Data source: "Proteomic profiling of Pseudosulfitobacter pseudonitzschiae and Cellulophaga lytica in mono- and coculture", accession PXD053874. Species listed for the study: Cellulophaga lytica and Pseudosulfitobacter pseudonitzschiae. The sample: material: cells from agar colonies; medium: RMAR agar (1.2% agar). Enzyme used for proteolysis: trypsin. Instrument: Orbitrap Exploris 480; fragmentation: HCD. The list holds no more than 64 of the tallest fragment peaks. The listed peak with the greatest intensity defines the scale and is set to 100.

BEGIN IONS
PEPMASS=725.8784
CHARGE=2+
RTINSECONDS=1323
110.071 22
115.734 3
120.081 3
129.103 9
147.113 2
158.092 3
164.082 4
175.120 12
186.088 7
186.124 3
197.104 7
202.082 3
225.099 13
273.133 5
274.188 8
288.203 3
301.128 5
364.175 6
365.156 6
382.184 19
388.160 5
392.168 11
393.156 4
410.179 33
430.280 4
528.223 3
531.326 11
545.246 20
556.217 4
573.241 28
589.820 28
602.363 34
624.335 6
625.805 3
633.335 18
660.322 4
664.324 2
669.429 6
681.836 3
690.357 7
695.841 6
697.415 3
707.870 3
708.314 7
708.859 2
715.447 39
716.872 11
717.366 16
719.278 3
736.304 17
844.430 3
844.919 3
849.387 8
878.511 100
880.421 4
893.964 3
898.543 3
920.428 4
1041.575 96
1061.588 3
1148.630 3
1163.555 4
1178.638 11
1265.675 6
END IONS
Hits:
#1 ANSHYYIATAAIR - almost certain, 99%
Monoisotopic mass: 1449.7365 Da; Bonds covered: 11 of 12; Source protein: Tetratricopeptide TPR_1 repeat-containing protein (Celly_2286, F0RGB5); Residues: 55-67; Organism: Cellulophaga lytica; Measured neutral mass: 1449.742 Da; Residues the ladder does not order: none
Matched peaks:
- imm H, 110.07
- a(2), 158.09
- y(1), 175.12
- b(2), 186.09
- int SH-28, 197.10
- int NS, 202.08
- int SH, 225.10
- int HY-28, 273.13
- y(2), 288.20
- int HY, 301.13
- a(4), 382.18
- int SHY, 388.16
- b(4)-18, 392.17
- b(4)-17, 393.16
- b(4), 410.18
- y(4), 430.28
- y(5), 531.33
- a(5), 545.25
- b(5)-17, 556.22
- b(5), 573.24
- y(10)^2, 589.82
- y(6), 602.36
- y(11)-18^2, 624.34
- y(11)^2, 633.34
- y(12)-17^2, 681.84
- y(12)^2, 690.36
- a(6), 708.31
- y(7), 715.45
- precursor-18^2, 716.87
- precursor-17^2, 717.37
- b(6)-17, 719.28
- b(6), 736.30
- b(7), 849.39
- y(8), 878.51
- b(8), 920.43
- y(9), 1041.58
- b(11), 1163.56
- y(10), 1178.64
- y(11), 1265.68